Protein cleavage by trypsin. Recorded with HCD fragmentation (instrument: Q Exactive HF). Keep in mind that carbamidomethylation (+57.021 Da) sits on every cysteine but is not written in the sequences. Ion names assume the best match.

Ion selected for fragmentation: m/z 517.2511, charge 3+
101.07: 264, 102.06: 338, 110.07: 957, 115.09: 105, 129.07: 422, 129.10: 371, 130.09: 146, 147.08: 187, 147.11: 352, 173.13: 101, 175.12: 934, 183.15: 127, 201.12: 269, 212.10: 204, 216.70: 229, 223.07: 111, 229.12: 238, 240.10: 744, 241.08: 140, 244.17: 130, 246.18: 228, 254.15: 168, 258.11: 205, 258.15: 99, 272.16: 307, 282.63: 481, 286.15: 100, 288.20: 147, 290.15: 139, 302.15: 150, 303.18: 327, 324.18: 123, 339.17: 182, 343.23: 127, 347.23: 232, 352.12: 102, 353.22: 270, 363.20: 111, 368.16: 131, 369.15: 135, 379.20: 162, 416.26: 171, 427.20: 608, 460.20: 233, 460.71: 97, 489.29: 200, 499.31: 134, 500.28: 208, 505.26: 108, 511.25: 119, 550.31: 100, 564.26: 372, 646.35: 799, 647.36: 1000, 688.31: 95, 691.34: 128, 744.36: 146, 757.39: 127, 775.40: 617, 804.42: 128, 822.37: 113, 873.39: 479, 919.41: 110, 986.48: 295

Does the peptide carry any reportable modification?
Nope.

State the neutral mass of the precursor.
Computed: 1548.731 Da. Method: (m/z − 1.00728) × 3.

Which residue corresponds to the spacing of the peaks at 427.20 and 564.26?
The gap equals 137.06 and corresponds to histidine (H), which has a residue mass of 137.06.

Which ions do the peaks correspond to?
102.06  Imm-E
110.07  Imm-H
175.12  y_1
201.12  a_2
229.12  b_2
282.63  y_4^2
290.15  y_2
339.17  y_5^2
427.20  y_3
511.25  p-H2O^3
564.26  y_4
688.31  b_11^2
744.36  b_6
873.39  b_7
986.48  b_8

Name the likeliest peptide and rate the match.
1) LDRETEELHHDR [confident, 99%]

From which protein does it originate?
Endothelial differentiation-related factor 1 (EDF1, O60869), residues 61 to 72.